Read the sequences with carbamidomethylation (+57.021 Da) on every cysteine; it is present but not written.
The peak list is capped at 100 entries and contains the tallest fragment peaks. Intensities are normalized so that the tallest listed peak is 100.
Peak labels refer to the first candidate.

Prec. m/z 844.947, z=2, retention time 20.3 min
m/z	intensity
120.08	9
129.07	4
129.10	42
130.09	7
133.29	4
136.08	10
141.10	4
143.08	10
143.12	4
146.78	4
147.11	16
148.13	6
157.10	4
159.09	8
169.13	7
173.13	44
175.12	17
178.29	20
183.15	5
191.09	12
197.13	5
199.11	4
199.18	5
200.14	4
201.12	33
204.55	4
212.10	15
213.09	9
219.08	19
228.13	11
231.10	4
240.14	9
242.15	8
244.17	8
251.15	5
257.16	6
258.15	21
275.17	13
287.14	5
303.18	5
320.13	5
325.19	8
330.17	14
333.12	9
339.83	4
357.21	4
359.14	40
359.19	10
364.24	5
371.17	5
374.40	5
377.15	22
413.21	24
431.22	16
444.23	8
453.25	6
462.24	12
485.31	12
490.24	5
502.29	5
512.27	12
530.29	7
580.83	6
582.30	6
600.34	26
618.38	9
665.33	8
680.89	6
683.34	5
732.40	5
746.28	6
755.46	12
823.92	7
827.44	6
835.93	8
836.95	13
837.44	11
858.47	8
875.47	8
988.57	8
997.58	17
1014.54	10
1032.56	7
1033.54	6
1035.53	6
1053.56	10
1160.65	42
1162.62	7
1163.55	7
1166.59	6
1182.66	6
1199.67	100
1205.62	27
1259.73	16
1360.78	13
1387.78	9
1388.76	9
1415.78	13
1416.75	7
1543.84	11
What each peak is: 129.10 is y1-18 | 130.09 is y1-17 | 147.11 is y1 | 191.09 is a2 | 219.08 is b2 | 258.15 is y2-18 | 320.13 is b3 | 325.19 is int(IPN) | 359.14 is b4-18 | 377.15 is b4 | 453.25 is int(PNLQ) | 462.24 is a5 | 490.24 is b5 | 600.34 is y10^2 | 618.38 is y5 | 683.34 is int(PNLQET) | 988.57 is y8 | 1199.67 is y10
Proposed peptide: SMTGIPNLQETLKEK 0.99
Molecular formula: C72H125N19O25S; Theoretical neutral mass: 1687.8815 Da; Share of listed intensity explained: 31%; Cleavages seen: 7 of 14; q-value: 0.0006
Probably co-isolated: SLETVYLERNPLQK (2+, m/z 845.46): 201.12 is b2 | 275.17 is y2 | 330.17 is b3 | 431.22 is b4 | 485.31 is y4 | 997.58 is y8 | 1160.65 is y9 | 1205.62 is b10

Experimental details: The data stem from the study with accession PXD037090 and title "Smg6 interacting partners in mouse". Species of origin: Mus musculus. The study asks how the NMD endonuclease SMG6 acts in male germ cells and whether it links to the chromatoid body and the piRNA pathway. Testis lysates from adult mice were immunoprecipitated with anti-SMG6, anti-SMG7 or rabbit IgG control, and the bound proteins were identified by mass spectrometry. Sample details: material: chromatoid body from testis; genotype: control (Smg6 floxed, Ngn3-Cre negative); extract: DDX4 immunoprecipitation (chromatoid body isolation). Digestion of the proteins employed trypsin. For these measurements the instrument was LTQ Orbitrap Elite and fragmentation was done by HCD.